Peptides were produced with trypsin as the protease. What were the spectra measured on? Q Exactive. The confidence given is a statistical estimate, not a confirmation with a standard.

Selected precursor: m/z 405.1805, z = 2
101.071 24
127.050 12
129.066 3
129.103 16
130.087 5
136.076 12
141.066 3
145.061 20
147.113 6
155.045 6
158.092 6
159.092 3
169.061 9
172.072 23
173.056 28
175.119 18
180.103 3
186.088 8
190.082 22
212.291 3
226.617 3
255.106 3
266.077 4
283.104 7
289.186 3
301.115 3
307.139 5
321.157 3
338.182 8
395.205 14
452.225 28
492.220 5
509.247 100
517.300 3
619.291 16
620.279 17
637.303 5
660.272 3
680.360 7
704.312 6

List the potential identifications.
DGQGGGYR 99%

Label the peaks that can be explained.
175.119 y1 | 338.182 y2 | 395.205 y3 | 452.225 y4 | 226.617 y4²⁺ | 509.247 y5 | 637.303 y6 | 173.056 b2 | 301.115 b3 | 158.092 y1-NH3 | 321.157 y2-NH3 | 492.220 y5-NH3 | 620.279 y6-NH3 | 155.045 b2-H2O | 283.104 b3-H2O | 145.061 a2 | 172.072 int GGG | 186.088 int GQ | 101.071 Imm-Q | 136.076 Imm-Y

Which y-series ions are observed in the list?
y1, y2, y3, y4, y5 and y6.